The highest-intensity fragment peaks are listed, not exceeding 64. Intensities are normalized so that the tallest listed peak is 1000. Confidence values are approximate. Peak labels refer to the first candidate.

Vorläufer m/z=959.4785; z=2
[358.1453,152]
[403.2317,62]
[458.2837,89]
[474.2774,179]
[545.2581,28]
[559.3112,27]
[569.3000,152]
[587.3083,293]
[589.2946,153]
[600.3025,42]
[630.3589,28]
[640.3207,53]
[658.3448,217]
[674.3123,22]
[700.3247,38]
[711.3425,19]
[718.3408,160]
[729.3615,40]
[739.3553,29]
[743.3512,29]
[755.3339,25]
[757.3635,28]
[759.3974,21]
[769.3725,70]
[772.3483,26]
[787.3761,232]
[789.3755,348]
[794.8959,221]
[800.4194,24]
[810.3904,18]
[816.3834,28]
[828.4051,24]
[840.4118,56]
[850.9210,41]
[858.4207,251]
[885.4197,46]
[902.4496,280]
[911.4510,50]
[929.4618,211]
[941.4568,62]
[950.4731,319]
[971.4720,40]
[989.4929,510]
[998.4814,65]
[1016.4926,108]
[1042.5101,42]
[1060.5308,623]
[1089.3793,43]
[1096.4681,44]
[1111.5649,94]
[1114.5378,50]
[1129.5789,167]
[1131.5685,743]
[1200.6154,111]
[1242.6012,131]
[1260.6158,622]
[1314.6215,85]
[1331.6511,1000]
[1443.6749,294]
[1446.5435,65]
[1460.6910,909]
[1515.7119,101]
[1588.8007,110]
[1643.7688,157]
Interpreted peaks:
403.2317  y3
589.2946  y5
718.3408  y6
789.3755  y7
902.4496  y8
989.4929  y9
1060.5308  y10
1131.5685  y11
1260.6158  y12
1331.6511  y13
1460.6910  y14
1588.8007  y15
794.8959  y15++
587.3083  b5
658.3448  b6
787.3761  b7
858.4207  b8
929.4618  b9
1016.4926  b10
1129.5789  b11
1200.6154  b12
1515.7119  b15
1643.7688  b16
700.3247  y6-H2O
772.3483  y7-NH3
971.4720  y9-H2O
1042.5101  y10-H2O
1114.5378  y11-NH3
1242.6012  y12-H2O
1314.6215  y13-NH3
1443.6749  y14-NH3
569.3000  b5-H2O
769.3725  b7-H2O
840.4118  b8-H2O
911.4510  b9-H2O
998.4814  b10-H2O
1111.5649  b11-H2O
559.3112  a5
950.4731  precursor-H2O++
Ranking:
  LSEKEAEAASLAEDAQQK	99%
Elemental formula: C79H132N22O33 | Precursor mass error: +5.1 ppm | Intensity explained: 89% | Backbone bonds with an ion: 13 of 17 | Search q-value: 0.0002 | Order taken from the database: L1-E3, D14-A15, Q17-K18

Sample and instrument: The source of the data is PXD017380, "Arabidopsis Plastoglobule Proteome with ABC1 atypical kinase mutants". Sampled organism(s): Arabidopsis thaliana. The sample: strain: Col-0; time: 2.5 weeks growth; medium: soil, 16 hour photoperiod. Protease: trypsin. The instrument used was Q Exactive.